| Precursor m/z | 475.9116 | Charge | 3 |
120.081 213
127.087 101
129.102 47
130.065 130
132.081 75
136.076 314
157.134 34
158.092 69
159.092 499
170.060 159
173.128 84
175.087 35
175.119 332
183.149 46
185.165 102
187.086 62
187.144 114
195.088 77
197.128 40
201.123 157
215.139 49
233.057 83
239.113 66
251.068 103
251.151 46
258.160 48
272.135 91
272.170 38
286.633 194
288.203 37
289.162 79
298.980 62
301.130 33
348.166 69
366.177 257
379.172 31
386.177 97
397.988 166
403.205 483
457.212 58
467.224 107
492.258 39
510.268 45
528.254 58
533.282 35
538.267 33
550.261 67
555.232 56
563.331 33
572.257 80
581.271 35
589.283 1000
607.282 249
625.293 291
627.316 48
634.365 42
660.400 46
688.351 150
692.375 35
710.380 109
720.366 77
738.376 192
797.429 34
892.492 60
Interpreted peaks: y1 +R = 175.12, y2 +N = 289.16, y3 +N = 403.21, y4 +W = 589.28, y5 +V = 688.35, b3 +DIH = 366.18, b4 +T = 467.22, b6 +TG = 625.29, b7 +L = 738.38, y1-NH3 = 158.09, y2-NH3 = 272.14, y3-NH3 = 386.18, y4-NH3 = 572.26, y4-NH3^2 = 286.63, b3-H2O = 348.17, b5-H2O = 550.26, b6-H2O = 607.28, b7-H2O = 720.37, a2 = 201.12, a7 = 710.38, HT internal = 239.11, IH internal = 251.15, WN internal = 301.13, imm W = 159.09
Best hit: DIHTTGLVWNNR
How sure: 0.99
Modified residues: none | Formula: C62H96N20O19 | Precursor mass error: -2.2 ppm | Share of listed intensity explained: 62% | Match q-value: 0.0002 | Protein's organism: Salpingoeca rosetta | Residues whose order the peaks leave open: D1-H3, T5-G6
Likely also present: RNADAVYAFQLR, 3+, precursor 475.25. Ions: y2 = 288.20, b4 = 457.21, b5 = 528.25, y4 = 563.33, b6 = 627.32, y5 = 634.37, y6 = 797.43

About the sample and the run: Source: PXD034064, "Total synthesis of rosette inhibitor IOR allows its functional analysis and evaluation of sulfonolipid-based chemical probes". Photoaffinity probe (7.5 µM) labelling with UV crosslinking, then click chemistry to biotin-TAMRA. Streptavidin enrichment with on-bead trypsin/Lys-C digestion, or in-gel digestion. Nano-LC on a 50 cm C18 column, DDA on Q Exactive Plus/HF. Protease used: trypsin.